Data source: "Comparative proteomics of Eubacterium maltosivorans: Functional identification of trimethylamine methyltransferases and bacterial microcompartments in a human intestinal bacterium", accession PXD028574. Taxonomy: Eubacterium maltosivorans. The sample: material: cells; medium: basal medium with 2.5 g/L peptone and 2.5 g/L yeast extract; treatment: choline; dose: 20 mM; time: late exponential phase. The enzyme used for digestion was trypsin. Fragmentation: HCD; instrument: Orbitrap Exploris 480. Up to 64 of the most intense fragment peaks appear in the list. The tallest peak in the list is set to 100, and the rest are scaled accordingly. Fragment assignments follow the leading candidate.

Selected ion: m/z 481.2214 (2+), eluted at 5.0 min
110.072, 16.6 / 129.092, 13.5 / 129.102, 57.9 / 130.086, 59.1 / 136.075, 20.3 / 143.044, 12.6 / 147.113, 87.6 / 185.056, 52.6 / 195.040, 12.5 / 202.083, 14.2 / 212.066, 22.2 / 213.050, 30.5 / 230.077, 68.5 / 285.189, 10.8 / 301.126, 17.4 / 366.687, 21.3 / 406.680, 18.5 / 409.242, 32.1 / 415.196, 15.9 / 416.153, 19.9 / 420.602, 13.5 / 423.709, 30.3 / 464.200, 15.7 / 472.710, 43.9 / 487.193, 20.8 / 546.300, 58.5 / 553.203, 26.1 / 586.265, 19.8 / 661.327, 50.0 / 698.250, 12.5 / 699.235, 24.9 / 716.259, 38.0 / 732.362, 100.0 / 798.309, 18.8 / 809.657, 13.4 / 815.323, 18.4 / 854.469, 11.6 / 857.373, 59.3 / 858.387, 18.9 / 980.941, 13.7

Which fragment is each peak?
immonium H (110.072) | y1-H2O (129.102) | y1-NH3 (130.086) | immonium Y (136.075) | y1 (147.113) | a2 (202.083) | b2-H2O (212.066) | b2-NH3 (213.050) | b2 (230.077) | internal HY (301.126) | y6^2 (366.687) | y3 (409.242) | y7-NH3^2 (415.196) | internal DHY (416.153) | y7^2 (423.709) | parent-NH3^2 (472.710) | internal ADHY (487.193) | y4 (546.300) | b5 (553.203) | y5 (661.327) | b6-H2O (698.250) | b6-NH3 (699.235) | b6 (716.259) | y6 (732.362) | b7-NH3 (798.309) | b7 (815.323)

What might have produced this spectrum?
DNADHYVK
How sure: secure, 99%